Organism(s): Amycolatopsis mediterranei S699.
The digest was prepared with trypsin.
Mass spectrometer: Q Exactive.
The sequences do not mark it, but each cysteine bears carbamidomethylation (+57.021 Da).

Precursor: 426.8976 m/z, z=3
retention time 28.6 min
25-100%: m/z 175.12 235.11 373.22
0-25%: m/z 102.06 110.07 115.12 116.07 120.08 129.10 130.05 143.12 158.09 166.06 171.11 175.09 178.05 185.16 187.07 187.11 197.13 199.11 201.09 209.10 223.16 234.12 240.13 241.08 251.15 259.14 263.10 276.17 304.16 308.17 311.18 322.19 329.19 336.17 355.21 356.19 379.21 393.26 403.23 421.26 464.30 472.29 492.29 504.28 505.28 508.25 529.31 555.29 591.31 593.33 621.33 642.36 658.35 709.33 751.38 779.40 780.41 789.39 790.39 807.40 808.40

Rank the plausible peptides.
{"LHAVAEEGVPTR": "almost certain, 99%"}

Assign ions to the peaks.
imm(E) 102.06 | imm(H) 110.07 | internal AV-CO 143.12 | y1-NH3 158.09 | internal AV 171.11 | y1 175.12 | internal EG 187.07 | y3^2+ 187.11 | internal VP 197.13 | internal PT 199.11 | internal AE 201.09 | internal HA 209.10 | a2 223.16 | b2 251.15 | y2-NH3 259.14 | y2 276.17 | internal HAV 308.17 | b3 322.19 | y3-H2O 355.21 | y3-NH3 356.19 | y3 373.22 | internal HAVA 379.21 | a4 393.26 | b4 421.26 | a5 464.30 | y4 472.29 | b5 492.29 | y5 529.31 | b6 621.33 | y6 658.35 | a8 779.40 | b8-H2O 789.39 | b8 807.40

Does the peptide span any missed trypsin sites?
Zero missed sites.

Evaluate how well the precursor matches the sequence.
That is an error of -1.4 ppm, since the calculated m/z is 426.8982.